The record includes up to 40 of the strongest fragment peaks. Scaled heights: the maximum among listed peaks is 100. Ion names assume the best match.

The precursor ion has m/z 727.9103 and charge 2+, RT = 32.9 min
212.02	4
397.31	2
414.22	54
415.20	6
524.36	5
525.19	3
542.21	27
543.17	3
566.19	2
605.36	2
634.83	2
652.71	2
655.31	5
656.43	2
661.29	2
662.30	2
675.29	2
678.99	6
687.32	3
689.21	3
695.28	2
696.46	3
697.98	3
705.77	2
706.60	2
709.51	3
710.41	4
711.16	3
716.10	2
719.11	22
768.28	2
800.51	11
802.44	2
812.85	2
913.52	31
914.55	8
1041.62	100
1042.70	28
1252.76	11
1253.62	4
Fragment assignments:
414.22 → y4
542.21 → y5
655.31 → y6
687.32 → b4
800.51 → b5
913.52 → b6
1041.62 → b7
1252.76 → b9
524.36 → y5-18
719.11 → precursor-18^2
415.20 → y4 iso1
543.17 → y5 iso1
656.43 → y6 iso1
914.55 → b6 iso1
1042.70 → b7 iso1
1253.62 → b9 iso1
Shortlist:
  (tmt)-QTEVLLQPNPS: confident, 99%
Modifications: a TMT 6/10/11-plex tag on the N-terminus; Molecular formula: C61[13C]4H108N15[15N]O21; Theoretical neutral mass: 1453.7979 Da; Intensity explained: 84%; Backbone bonds with an ion: 5 of 10; From protein: Endophilin-B2 (SH3GLB2, Q9NR46); Organism: Homo sapiens; Measured neutral mass: 1453.806 Da; Peptide ends: one end was not made by the enzyme; Residues whose order the peaks leave open: Q1-V4, P8-N9, P10-S11

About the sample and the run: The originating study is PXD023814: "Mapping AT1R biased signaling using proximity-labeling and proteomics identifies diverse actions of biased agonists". Sample organism: Homo sapiens. Digestion protease: trypsin. The experiment used CID for fragmentation. Fragments were measured at unit resolution, so match them within 0.5 m/z.